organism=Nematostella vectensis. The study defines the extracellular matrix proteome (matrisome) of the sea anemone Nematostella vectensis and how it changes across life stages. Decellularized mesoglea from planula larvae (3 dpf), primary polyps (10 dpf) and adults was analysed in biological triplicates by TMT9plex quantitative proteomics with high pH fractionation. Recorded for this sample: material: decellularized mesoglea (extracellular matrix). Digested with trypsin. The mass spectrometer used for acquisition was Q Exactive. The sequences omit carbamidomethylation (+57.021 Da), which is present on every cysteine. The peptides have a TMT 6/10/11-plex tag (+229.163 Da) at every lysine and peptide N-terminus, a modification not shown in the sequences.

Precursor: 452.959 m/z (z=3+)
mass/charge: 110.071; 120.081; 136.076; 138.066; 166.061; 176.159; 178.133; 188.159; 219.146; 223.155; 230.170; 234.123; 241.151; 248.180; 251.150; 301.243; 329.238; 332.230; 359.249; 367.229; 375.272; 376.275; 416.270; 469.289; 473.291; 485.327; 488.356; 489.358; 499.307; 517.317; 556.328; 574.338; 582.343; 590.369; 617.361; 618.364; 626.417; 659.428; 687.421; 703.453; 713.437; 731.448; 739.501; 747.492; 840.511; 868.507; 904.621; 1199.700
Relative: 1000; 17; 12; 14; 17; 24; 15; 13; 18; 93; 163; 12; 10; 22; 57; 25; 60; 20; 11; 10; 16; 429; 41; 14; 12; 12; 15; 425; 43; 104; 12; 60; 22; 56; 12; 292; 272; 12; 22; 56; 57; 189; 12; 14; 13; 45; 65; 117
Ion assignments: 376.275: y1 +K | 489.358: y2 +I | 626.417: y3 +H | 739.501: y4 +L | 329.238: b1 +V | 416.270: b2 +S | 517.317: b3 +T | 618.364: b4 +T | 731.448: b5 +L | 868.507: b6 +H | 359.249: y1-NH3 | 499.307: b3-H2O | 713.437: b5-H2O | 301.243: a1 | 590.369: a4 | 703.453: a5 | 840.511: a6 | 223.155: internal LH-CO | 251.150: internal LH | 110.071: H immonium | 230.170: cleaved tag
Possible peptides:
1) VSTTLHIK (very high)
Elemental formula: C56[13C]8H111N13[15N]2O16; Share of listed intensity explained: 85%; Bonds covered: 7 of 7; Protein match: Ig-like domain-containing protein (NEMVEDRAFT_v1g215547, A7SPS5); Taxon: Nematostella vectensis; Neutral mass: 1355.855 Da; Order not fixed by the main ion series: none